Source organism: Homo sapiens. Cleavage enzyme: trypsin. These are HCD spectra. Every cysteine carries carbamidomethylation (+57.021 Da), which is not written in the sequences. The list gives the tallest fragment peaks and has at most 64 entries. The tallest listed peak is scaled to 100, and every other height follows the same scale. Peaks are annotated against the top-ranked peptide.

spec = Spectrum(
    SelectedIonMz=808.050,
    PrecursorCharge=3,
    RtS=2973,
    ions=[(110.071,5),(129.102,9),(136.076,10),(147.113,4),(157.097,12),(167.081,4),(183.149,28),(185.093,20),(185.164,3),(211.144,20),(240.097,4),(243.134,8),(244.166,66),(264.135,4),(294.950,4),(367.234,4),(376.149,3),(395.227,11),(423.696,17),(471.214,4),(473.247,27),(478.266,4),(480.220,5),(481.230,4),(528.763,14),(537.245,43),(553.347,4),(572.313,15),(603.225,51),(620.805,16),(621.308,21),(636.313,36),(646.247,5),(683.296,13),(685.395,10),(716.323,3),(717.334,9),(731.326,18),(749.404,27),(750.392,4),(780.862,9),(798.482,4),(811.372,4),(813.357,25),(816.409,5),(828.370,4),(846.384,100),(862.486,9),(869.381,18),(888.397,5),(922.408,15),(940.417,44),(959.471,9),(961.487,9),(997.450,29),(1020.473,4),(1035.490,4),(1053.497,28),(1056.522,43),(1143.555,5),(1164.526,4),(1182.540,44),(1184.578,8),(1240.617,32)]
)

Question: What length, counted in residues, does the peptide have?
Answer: 22 residues long.

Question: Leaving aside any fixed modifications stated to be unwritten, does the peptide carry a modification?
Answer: Modified: yes (acetylation on the N-terminus).

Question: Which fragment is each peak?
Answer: 147.113 (y1 +K), 244.166 (y2 +P), 846.384 (y8), 423.696 (y8²⁺), 959.471 (y9 +L), 1056.522 (y10 +P), 528.763 (y10²⁺), 1143.555 (y11 +S), 1240.617 (y12 +P), 620.805 (y12²⁺), 683.296 (b6), 869.381 (b7 +W), 940.417 (b8 +A), 1053.497 (b9 +L), 1182.540 (b10 +E), 129.102 (y1-H2O), 471.214 (y4-NH3), 731.326 (y7-H2O), 828.370 (y8-H2O), 922.408 (b8-H2O), 1035.490 (b9-H2O), 1164.526 (b10-H2O), 157.097 (int. PS-CO), 167.081 (int. PS-H2O), 183.149 (int. PL-CO), 185.093 (int. PS), 211.144 (int. PL), 243.134 (int. LE), 395.227 (int. PSPL), 603.225 (int. PSSSED), 110.071 (imm H), 621.308 (y12²⁺ 13C)

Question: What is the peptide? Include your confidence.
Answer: (ac)-SSLHTDWALEPSPLPSSSEDPK
Match probability: 0.99
Alternative assignments: n/a

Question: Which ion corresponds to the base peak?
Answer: The ion observed at m/z 846.384 is y8. It represents the last 8 residues (PSSSEDPK), charge 1+.

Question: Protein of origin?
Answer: Rho GTPase-activating protein 22 (ARHGAP22, Q7Z5H3), residues 541 to 562.

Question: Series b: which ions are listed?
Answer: b6, b7, b8, b9 and b10.